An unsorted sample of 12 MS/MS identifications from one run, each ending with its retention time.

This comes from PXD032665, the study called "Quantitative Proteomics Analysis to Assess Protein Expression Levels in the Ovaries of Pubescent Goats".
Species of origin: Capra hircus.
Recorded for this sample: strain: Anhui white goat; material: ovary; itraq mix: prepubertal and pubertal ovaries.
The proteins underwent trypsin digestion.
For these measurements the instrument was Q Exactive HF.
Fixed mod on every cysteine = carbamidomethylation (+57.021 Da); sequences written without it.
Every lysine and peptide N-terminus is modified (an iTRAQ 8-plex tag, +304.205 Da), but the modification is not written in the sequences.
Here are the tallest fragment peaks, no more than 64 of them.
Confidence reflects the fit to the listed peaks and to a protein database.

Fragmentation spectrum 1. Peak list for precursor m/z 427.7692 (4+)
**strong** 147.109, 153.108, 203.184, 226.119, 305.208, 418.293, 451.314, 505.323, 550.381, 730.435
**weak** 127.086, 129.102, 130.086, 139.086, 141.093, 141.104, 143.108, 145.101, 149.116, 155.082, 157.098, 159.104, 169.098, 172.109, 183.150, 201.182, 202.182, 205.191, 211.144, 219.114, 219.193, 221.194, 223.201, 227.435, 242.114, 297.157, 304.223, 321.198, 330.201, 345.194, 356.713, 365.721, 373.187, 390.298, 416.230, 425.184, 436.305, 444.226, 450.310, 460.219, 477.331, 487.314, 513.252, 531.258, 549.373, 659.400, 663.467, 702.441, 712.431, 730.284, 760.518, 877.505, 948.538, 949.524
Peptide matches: {"ISPGAFAPLVK": "secure, 99%"}
Peak annotations: 451.314 (y1), 418.293 (b1), 730.435 (b5), 550.381 (y2), 305.208 (intact tag), 226.119 (internal PGA), 505.323 (b2), 487.314 (b2-H2O), 659.400 (b4), 877.505 (b6), 760.518 (y4), 948.538 (b7), 373.187 (internal PGAF), 712.431 (b5-H2O), 702.441 (a5), 390.298 (a1), 663.467 (y3), 477.331 (a2)
Eluted at 50.0 min

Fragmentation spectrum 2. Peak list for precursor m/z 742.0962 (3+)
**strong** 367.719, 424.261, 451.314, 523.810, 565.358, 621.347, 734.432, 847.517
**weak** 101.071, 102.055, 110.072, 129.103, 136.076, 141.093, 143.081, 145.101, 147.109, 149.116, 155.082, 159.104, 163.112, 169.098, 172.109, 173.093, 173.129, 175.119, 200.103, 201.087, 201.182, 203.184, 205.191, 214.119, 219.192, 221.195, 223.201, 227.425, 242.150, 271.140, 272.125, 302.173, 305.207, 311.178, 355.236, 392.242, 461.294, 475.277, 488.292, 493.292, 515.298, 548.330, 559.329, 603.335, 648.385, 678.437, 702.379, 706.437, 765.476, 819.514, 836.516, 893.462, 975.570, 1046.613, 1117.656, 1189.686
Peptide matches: {"STQLLQAAAAEASLNK": "secure, 99%"}
Peak annotations: 734.432 (b4), 621.347 (b3), 847.517 (b5), 565.358 (y2), 451.314 (y1), 765.476 (y4), 101.071 (imm(Q)), 975.570 (b6), 392.242 (b1), 836.516 (y5), 678.437 (y3), 1046.613 (b7), 272.125 (internal AAE), 706.437 (a4), 271.140 (internal QAA), 214.119 (internal AAA), 102.055 (imm(E)), 1117.656 (b8), 603.335 (b3-H2O), 475.277 (b2-H2O), 548.330 (y2-NH3), 493.292 (b2)
Eluted at 48.4 min

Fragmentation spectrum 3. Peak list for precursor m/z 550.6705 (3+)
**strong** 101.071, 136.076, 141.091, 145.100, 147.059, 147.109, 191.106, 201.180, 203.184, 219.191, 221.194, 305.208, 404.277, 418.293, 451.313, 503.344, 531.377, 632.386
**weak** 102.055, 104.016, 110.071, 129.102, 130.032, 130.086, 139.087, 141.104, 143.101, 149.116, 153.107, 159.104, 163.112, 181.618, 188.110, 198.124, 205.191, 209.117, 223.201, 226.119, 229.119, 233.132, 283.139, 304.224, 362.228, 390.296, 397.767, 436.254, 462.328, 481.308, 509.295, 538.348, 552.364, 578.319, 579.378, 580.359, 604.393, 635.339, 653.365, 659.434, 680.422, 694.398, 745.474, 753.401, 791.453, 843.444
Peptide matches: {"VVEIPQGATK": "secure, 99%"}
Peak annotations: 632.386 (b3), 451.313 (y1), 305.208 (intact tag), 404.277 (b1), 101.071 (imm(Q)), 503.344 (b2), 680.422 (y4), 745.474 (b4), 102.055 (imm(E)), 552.364 (y2), 604.393 (a3), 791.453 (y5-NH3)
Eluted at 36.4 min

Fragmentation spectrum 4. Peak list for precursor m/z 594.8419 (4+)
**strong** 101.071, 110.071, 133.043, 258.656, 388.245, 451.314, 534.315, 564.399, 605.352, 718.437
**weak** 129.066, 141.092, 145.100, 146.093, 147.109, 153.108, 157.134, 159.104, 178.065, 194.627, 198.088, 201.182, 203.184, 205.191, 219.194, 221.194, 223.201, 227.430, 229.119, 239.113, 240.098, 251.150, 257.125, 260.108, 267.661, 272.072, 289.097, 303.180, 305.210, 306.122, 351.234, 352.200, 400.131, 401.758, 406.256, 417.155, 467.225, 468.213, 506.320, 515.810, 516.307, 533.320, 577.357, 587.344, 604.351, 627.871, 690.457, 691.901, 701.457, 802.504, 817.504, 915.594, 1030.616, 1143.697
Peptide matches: {"TQAIVCQQLDLTHLK": "secure, 99%"}
Peak annotations: 605.352 (b3), 534.315 (b2), 451.314 (y1), 718.437 (b4), 110.071 (imm(H)), 564.399 (y2), 101.071 (imm(Q)), 133.043 (imm(C(cam))), 289.097 (internal CQ), 701.457 (y3), 516.307 (b2-H2O), 577.357 (a3), 351.234 (y3^2), 406.256 (b1), 417.155 (internal CQQ), 1030.616 (y6), 802.504 (y4), 305.210 (intact tag), 239.113 (internal TH), 817.504 (b5), 915.594 (y5), 515.810 (y6^2), 251.150 (internal HL), 467.225 (internal DLTH), 691.901 (y9-NH3^2), 506.320 (a2), 587.344 (b3-H2O), 1143.697 (y7), 401.758 (y4^2), 229.119 (internal LD), 627.871 (y8-NH3^2), 257.125 (internal QQ)
Eluted at 45.3 min

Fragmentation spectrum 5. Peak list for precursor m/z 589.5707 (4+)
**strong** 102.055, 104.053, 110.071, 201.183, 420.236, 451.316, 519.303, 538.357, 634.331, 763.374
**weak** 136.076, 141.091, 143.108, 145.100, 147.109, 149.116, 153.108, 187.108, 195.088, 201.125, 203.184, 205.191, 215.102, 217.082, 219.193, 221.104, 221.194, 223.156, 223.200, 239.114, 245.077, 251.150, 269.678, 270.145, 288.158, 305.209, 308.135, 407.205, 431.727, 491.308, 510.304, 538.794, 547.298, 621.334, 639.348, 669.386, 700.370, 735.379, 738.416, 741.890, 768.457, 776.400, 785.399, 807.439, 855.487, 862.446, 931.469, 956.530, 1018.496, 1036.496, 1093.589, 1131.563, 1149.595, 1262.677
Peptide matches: {"DVDEVSSLLHTSVMSK": "secure, 99%"}
Peak annotations: 420.236 (b1), 110.071 (imm(H)), 763.374 (b4), 634.331 (b3), 538.357 (y2), 104.053 (imm(M)), 451.316 (y1), 102.055 (imm(E)), 519.303 (b2), 669.386 (y3), 956.530 (y6), 245.077 (internal DE), 735.379 (a4), 239.114 (internal HT), 855.487 (y5), 251.150 (internal LH), 1262.677 (b9), 305.209 (intact tag), 862.446 (b5), 1093.589 (y7), 785.399 (b12-H2O^2), 215.102 (internal VD), 1131.563 (b8-H2O), 1018.496 (b7-H2O), 547.298 (y7^2), 1149.595 (b8), 1036.496 (b7), 187.108 (internal VS), 201.125 (internal SL), 538.794 (y7-NH3^2), 223.156 (internal LH-CO), 491.308 (a2), 700.370 (b10^2), 217.082 (internal DE-CO), 741.890 (b11-H2O^2), 221.104 (internal HT-H2O), 768.457 (y4), 738.416 (y11-H2O^2), 269.678 (y2^2), 931.469 (b6-H2O)
Eluted at 49.8 min

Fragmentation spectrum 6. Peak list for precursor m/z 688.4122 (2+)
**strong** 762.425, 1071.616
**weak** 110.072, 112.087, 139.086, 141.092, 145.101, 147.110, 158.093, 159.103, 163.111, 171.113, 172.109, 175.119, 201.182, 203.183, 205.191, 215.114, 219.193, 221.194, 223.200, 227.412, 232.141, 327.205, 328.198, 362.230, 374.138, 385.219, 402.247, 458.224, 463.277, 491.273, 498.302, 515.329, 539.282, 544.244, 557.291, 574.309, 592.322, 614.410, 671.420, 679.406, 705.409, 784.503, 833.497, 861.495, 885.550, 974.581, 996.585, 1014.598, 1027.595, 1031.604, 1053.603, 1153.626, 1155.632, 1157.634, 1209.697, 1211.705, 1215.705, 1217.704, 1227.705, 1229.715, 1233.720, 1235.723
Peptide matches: {"GETLGVIGLGR": "secure, 99%"}
Peak annotations: 762.425 (b5), 885.550 (y9), 175.119 (y1), 671.420 (y7), 861.495 (b6), 491.273 (b2), 784.503 (y8), 362.230 (b1), 402.247 (y4), 1014.598 (y10), 592.322 (b3), 158.093 (y1-NH3), 515.329 (y5), 215.114 (y2-NH3), 463.277 (a2), 112.087 (imm(R-NH3)), 833.497 (a6), 232.141 (y2), 385.219 (y4-NH3), 1031.604 (b8), 498.302 (y5-NH3), 705.409 (b4), 574.309 (b3-H2O), 327.205 (internal GVIG), 328.198 (y3-NH3), 974.581 (b7), 679.406 (p-H2O^2), 171.113 (internal LG), 996.585 (y10-H2O)
Eluted at 44.0 min

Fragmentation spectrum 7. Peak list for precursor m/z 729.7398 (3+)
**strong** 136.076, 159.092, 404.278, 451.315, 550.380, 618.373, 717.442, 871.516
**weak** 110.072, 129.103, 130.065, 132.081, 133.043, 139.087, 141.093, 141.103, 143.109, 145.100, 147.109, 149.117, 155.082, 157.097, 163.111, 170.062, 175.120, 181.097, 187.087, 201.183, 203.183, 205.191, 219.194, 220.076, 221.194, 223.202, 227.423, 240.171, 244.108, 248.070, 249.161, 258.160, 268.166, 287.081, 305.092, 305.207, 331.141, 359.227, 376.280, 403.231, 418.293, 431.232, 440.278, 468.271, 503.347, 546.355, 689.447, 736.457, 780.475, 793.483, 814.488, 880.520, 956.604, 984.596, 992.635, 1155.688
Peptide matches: {"VVDVPGLYCSGWVK": "secure, 99%"}
Peak annotations: 618.373 (b3), 136.076 (imm(Y)), 717.442 (b4), 451.315 (y1), 159.092 (imm(W)), 404.278 (b1), 871.516 (b6), 550.380 (y2), 155.082 (internal PG), 503.347 (b2), 133.043 (imm(C(cam))), 984.596 (b7), 268.166 (internal PGL), 376.280 (a1), 689.447 (a4), 880.520 (y5), 793.483 (y4), 331.141 (internal SGW), 305.092 (internal CSG), 287.081 (internal CSG-H2O), 248.070 (internal CS), 956.604 (a7), 736.457 (y3), 814.488 (b5), 244.108 (internal GW)
Eluted at 52.2 min

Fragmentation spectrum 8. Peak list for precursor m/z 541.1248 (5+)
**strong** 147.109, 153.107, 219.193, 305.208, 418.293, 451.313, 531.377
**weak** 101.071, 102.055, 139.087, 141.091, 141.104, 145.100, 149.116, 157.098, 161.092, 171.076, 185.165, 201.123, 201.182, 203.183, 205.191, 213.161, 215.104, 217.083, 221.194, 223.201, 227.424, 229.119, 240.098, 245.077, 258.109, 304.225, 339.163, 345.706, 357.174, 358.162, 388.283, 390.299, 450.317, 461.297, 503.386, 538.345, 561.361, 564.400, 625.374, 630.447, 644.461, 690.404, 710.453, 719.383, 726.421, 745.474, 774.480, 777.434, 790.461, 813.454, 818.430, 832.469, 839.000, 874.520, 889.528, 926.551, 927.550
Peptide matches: {"IIVDELKQEVISTSSK": "secure, 99%"}
Peak annotations: 418.293 (b1), 531.377 (b2), 451.313 (y1), 305.208 (intact tag), 538.345 (y2), 710.453 (b7^2), 745.474 (b4), 625.374 (y3), 874.520 (b5), 102.055 (imm(E)), 813.454 (y5), 726.421 (y4), 690.404 (internal KQE), 790.461 (internal DELK), 390.299 (a1), 630.447 (b3), 774.480 (b8^2), 101.071 (imm(Q)), 357.174 (internal QEV), 339.163 (internal QEV-H2O), 503.386 (a2), 839.000 (b9^2), 926.551 (y6)
Eluted at 54.8 min

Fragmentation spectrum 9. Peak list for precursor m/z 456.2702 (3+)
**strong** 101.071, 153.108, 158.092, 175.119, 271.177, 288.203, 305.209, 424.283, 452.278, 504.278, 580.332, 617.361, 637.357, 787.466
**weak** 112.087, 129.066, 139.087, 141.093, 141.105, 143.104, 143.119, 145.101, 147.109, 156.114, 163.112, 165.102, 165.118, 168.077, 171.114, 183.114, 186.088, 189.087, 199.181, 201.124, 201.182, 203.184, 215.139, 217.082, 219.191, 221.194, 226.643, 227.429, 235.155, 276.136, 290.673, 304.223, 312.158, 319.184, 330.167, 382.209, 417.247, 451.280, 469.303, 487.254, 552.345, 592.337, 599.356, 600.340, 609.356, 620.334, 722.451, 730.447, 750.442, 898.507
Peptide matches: {"FQGLISELR": "secure, 99%"}
Peak annotations: 452.278 (b1), 504.278 (y4), 637.357 (b3), 288.203 (y2), 617.361 (y5), 101.071 (imm(Q)), 175.119 (y1), 787.466 (y7), 271.177 (y2-NH3), 424.283 (a1), 580.332 (b2), 158.092 (y1-NH3), 217.082 (internal SE), 417.247 (y3), 143.119 (internal GL-CO), 722.451 (a4), 330.167 (internal ISE), 552.345 (a2), 487.254 (y4-NH3), 189.087 (internal SE-CO), 186.088 (internal QG), 730.447 (y6), 620.334 (b3-NH3), 750.442 (b4), 599.356 (y5-H2O), 171.114 (internal GL), 183.114 (internal IS-H2O), 312.158 (internal ISE-H2O), 609.356 (a3), 600.340 (y5-NH3), 898.507 (y8-NH3), 112.087 (imm(R-NH3)), 201.124 (internal IS)
Eluted at 55.3 min

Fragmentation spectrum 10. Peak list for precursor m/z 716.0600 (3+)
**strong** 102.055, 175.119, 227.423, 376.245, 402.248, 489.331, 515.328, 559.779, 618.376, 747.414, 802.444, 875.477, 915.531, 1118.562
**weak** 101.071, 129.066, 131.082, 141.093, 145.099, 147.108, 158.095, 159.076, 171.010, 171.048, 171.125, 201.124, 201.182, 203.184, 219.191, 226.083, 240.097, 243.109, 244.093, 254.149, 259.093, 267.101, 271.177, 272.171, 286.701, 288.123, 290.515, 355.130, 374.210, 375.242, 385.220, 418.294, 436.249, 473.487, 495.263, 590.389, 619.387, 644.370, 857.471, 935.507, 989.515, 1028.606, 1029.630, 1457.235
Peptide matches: {"ALEEQNELLSAELGGLR": "secure, 99%"}
Peak annotations: 802.444 (y8), 376.245 (b1), 915.531 (y9), 618.376 (b3), 489.331 (b2), 102.055 (imm(E)), 747.414 (b4), 1118.562 (b7), 515.328 (y5), 875.477 (b5), 175.119 (y1), 402.248 (y4), 644.370 (y6), 226.083 (internal NE-H2O), 1028.606 (y10), 989.515 (b6), 385.220 (y4-NH3), 244.093 (internal NE), 159.076 (internal SA), 857.471 (b5-H2O), 101.071 (imm(Q)), 243.109 (internal QN), 131.082 (internal SA-CO), 259.093 (internal EE), 271.177 (y2-NH3), 158.095 (y1-NH3), 201.124 (internal LS), 590.389 (a3)
Eluted at 53.9 min

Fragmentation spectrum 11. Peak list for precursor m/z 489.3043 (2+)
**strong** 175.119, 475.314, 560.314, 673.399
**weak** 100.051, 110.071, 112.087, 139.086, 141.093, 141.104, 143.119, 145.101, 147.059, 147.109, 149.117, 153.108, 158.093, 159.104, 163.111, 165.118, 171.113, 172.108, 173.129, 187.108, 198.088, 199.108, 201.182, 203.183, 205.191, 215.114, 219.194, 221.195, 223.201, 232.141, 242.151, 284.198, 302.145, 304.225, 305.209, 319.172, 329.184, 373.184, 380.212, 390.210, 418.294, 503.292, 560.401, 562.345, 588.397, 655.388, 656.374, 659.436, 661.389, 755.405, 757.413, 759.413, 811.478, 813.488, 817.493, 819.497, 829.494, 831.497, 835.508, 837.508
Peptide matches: {"LGIASGR": "probable, 95%"}
Peak annotations: 560.314 (y6), 175.119 (y1), 475.314 (b2), 158.093 (y1-NH3), 418.294 (b1), 390.210 (y4), 215.114 (y2-NH3), 302.145 (y3-NH3), 588.397 (b3), 112.087 (imm(R-NH3)), 373.184 (y4-NH3), 305.209 (intact tag), 503.292 (y5), 319.172 (y3), 659.436 (b4), 232.141 (y2), 242.151 (internal GIA), 560.401 (a3), 329.184 (internal GIAS)
Eluted at 30.3 min

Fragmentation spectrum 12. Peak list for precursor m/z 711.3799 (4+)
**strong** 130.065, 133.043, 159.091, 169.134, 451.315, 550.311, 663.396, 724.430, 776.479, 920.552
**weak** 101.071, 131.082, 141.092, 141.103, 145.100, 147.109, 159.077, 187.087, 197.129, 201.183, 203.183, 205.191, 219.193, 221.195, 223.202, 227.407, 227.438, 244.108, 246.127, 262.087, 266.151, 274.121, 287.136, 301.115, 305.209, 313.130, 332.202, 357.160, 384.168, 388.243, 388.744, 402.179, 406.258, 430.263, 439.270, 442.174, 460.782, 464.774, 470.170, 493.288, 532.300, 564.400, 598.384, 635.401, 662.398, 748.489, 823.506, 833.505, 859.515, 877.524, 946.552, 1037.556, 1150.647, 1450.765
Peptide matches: {"TSGLITCLQDGWSAQPVCIK": "secure, 99%"}
Peak annotations: 663.396 (b4), 451.315 (y1), 550.311 (b3), 724.430 (y3), 159.091 (imm(W)), 776.479 (b5), 920.552 (y5), 169.134 (internal PV-CO), 133.043 (imm(C(cam))), 101.071 (imm(Q)), 564.400 (y2), 246.127 (internal CL-CO), 635.401 (a4), 859.515 (b6-H2O), 357.160 (internal PVC), 197.129 (internal PV), 1037.556 (b7), 877.524 (b6), 460.782 (y5^2), 305.209 (intact tag), 262.087 (internal TC), 159.077 (internal SA), 406.258 (b1), 131.082 (internal SA-CO), 274.121 (internal CL), 823.506 (y4), 532.300 (b3-H2O), 493.288 (b2), 748.489 (a5), 402.179 (internal CLQ), 1150.647 (b8), 301.115 (internal QDG), 1450.765 (b11), 287.136 (internal SAQ), 244.108 (internal GW)
Eluted at 54.6 min